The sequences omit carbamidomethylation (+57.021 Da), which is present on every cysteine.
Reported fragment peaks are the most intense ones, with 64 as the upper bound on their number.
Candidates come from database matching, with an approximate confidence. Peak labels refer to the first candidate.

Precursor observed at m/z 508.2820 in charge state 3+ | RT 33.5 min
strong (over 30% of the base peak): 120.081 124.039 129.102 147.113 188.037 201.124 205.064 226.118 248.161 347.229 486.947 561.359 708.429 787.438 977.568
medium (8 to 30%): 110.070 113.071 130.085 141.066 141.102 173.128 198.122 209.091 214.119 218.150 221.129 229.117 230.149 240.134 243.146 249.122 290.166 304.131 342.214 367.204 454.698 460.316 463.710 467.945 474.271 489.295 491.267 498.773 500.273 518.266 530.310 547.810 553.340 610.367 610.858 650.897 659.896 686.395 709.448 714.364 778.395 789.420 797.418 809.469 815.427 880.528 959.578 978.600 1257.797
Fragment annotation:
- y1 +K, 147.11
- y2 +T, 248.16
- y3 +V, 347.23
- y4 +I, 460.32
- y5 +T, 561.36
- y6 +F, 708.43
- y7 +T, 809.47
- y8 +A, 880.53
- y9 +P, 977.57
- y9++, 489.30
- y10++ +K, 553.34
- y11++ +N, 610.37
- y12++ +V, 659.90
- b2 +GM(+15.99), 205.06
- b3 +V, 304.13
- b7, 714.36
- y1-H2O, 129.10
- y1-NH3, 130.09
- y2-H2O, 230.15
- y12-H2O++, 650.90
- b2-CH4SO, 141.07
- b3-CH4SO, 240.13
- precursor-CH4SO+++, 486.95
- VT-CO internal, 173.13
- VT internal, 201.12
- VN internal, 214.12
- TF-CO internal, 221.13
- NK internal, 243.15
- TF internal, 249.12
- VNK internal, 342.21
- imm F, 120.08
Interpretation: GM(+15.99)VNKPATFTIVTK
Confidence: confident
Monoisotopic mass: 1521.8225 Da
Intensity explained: 62%
Backbone bonds with an ion: 12 of 13
Protein match: Filamin-C (FLNC, Q14315)
Protein positions: 1872-1885
Species: Homo sapiens
Stretches of unproven order: G1-M2

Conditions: Sample species: Homo sapiens. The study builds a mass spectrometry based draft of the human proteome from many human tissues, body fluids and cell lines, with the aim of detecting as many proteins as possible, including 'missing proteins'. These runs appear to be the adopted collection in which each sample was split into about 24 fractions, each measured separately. Peptide fragmentation: HCD.